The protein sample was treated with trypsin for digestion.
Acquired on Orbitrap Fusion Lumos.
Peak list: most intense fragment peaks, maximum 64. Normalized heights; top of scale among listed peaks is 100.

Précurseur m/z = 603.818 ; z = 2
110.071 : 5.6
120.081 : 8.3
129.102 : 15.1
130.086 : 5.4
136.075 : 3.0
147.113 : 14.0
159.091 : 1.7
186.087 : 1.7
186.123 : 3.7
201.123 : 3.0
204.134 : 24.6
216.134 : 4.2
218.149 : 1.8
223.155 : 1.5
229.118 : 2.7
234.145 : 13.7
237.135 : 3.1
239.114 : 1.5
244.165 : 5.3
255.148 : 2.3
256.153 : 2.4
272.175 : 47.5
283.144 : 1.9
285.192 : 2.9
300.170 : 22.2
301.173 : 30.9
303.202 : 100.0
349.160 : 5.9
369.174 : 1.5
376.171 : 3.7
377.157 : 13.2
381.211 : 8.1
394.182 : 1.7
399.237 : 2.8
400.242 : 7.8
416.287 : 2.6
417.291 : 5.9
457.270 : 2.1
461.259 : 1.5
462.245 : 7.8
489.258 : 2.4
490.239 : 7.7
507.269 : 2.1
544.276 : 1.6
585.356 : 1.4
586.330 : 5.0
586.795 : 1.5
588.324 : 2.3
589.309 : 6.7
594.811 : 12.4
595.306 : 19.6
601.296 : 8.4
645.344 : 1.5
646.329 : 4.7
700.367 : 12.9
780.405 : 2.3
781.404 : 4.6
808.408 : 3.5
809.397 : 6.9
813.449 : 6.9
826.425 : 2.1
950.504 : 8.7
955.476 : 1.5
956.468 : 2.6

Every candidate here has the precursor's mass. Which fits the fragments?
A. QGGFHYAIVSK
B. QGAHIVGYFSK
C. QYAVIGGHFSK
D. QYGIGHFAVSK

Option B: QGAHIVGYFSK. A count of matched b and y ions gives 3 for A, 12 for B, 4 for C and 2 for D.

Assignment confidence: 99%
Marked peaks:
110.071  immonium H
120.081  immonium F
129.102  y1-H2O
130.086  y1-NH3
136.075  immonium Y
147.113  y1
186.087  b2
216.134  y2-H2O
234.145  y2
239.114  b3-H2O
376.171  b4-H2O
377.157  b4-NH3
381.211  y3
394.182  b4
489.258  b5-H2O
490.239  b5-NH3
507.269  b5
544.276  y4
588.324  b6-H2O
589.309  b6-NH3
594.811  parent-H2O 2+
595.306  parent-NH3 2+
601.296  y5
645.344  b7-H2O
646.329  b7-NH3
700.367  y6
808.408  b8-H2O
809.397  b8-NH3
813.449  y7
826.425  b8
950.504  y8
955.476  b9-H2O
956.468  b9-NH3